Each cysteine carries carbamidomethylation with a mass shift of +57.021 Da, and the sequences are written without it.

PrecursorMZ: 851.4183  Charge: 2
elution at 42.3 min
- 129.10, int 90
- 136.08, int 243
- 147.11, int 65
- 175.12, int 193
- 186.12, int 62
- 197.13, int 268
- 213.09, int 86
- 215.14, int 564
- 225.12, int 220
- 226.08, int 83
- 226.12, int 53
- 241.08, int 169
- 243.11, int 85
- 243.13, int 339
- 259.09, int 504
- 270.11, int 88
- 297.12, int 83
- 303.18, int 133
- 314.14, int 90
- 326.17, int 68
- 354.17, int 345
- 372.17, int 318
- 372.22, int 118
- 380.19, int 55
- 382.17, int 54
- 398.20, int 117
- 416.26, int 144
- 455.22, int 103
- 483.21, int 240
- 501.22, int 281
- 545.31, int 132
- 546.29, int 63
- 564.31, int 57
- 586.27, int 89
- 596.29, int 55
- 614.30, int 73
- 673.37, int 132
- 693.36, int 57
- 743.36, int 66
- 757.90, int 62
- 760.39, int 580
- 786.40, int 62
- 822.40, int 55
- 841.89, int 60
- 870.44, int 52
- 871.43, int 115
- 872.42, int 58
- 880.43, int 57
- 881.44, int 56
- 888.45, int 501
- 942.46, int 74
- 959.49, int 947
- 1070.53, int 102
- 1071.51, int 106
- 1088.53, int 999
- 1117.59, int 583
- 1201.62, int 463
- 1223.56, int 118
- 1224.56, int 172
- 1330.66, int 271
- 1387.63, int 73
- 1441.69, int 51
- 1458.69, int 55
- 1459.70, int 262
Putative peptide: EIEELEAQSQELQR, 99%
Modifications: none; Elemental formula: C70H116N20O29; Intensity explained: 70%; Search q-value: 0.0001; Precursor neutral mass: 1700.822 Da; Order not fixed by the main ion series: E1-I2
Marked peaks:
- 129.10, int 90 = ?
- 136.08, int 243 = ?
- 147.11, int 65 = ?
- 175.12, int 193 = y1
- 186.12, int 62 = ?
- 197.13, int 268 = ?
- 213.09, int 86 = ?
- 215.14, int 564 = a2
- 225.12, int 220 = b2-H2O
- 226.08, int 83 = ?
- 226.12, int 53 = ?
- 241.08, int 169 = internal EE-H2O
- 243.11, int 85 = ?
- 243.13, int 339 = b2
- 259.09, int 504 = internal EE
- 270.11, int 88 = ?
- 297.12, int 83 = ?
- 303.18, int 133 = y2
- 314.14, int 90 = ?
- 326.17, int 68 = ?
- 354.17, int 345 = b3-H2O
- 372.17, int 318 = b3
- 372.22, int 118 = ?
- 380.19, int 55 = ?
- 382.17, int 54 = ?
- 398.20, int 117 = ?
- 416.26, int 144 = y3
- 455.22, int 103 = ?
- 483.21, int 240 = b4-H2O
- 501.22, int 281 = b4
- 545.31, int 132 = y4
- 546.29, int 63 = ?
- 564.31, int 57 = ?
- 586.27, int 89 = ?
- 596.29, int 55 = b5-H2O
- 614.30, int 73 = b5
- 673.37, int 132 = y5
- 693.36, int 57 = ?
- 743.36, int 66 = ?
- 757.90, int 62 = ?
- 760.39, int 580 = y6
- 786.40, int 62 = ?
- 822.40, int 55 = ?
- 841.89, int 60 = ?
- 870.44, int 52 = y7-H2O
- 871.43, int 115 = y7-NH3
- 872.42, int 58 = ?
- 880.43, int 57 = ?
- 881.44, int 56 = ?
- 888.45, int 501 = y7
- 942.46, int 74 = y8-NH3
- 959.49, int 947 = y8
- 1070.53, int 102 = y9-H2O
- 1071.51, int 106 = y9-NH3
- 1088.53, int 999 = y9
- 1117.59, int 583 = ?
- 1201.62, int 463 = y10
- 1223.56, int 118 = ?
- 1224.56, int 172 = ?
- 1330.66, int 271 = y11
- 1387.63, int 73 = ?
- 1441.69, int 51 = y12-H2O
- 1458.69, int 55 = ?
- 1459.70, int 262 = y12

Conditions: Sample conditions: organism: Metallosphaera javensis; material: whole cells; treatment: none (host monoculture). Protein cleavage by trypsin. Run on Orbitrap Exploris 480, fragmented with HCD.